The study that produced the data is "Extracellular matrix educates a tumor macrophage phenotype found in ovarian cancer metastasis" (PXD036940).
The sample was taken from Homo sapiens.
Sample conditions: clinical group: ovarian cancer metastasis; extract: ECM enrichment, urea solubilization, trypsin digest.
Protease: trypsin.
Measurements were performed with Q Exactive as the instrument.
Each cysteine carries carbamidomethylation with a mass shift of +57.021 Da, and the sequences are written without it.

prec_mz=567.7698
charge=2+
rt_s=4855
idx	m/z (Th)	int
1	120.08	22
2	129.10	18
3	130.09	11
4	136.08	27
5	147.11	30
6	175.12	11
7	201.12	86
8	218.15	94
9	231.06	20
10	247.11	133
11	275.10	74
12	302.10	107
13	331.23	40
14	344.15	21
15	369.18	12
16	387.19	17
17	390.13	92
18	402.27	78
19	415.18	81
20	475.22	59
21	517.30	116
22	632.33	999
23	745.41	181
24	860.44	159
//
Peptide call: [Gln->pyro-Glu]-QYDIDDAIAK, probability 99%
Mods: cyclisation to pyroglutamate on the N-terminus; Chemical formula: C50H75N11O19; Monoisotopic mass: 1133.5241 Da; Mass error: +0.9 ppm; Matched intensity: 95%; Cleavages seen: 8 of 9; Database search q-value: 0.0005; Protein match: Plectin (PLEC, Q15149); Taxon: Homo sapiens; Measured neutral mass: 1133.525 Da
Peak assignments:
* 129.10 = y(1)-H2O
* 130.09 = y(1)-NH3
* 136.08 = Y immonium
* 147.11 = y(1)
* 201.12 = y(2)-NH3
* 218.15 = y(2)
* 231.06 = int. DD
* 247.11 = a(2)
* 275.10 = b(2)
* 302.10 = int. DDA
* 331.23 = y(3)
* 344.15 = int. DID
* 390.13 = b(3)
* 402.27 = y(4)
* 415.18 = int. IDDA
* 517.30 = y(5)
* 632.33 = y(6)
* 745.41 = y(7)
* 860.44 = y(8)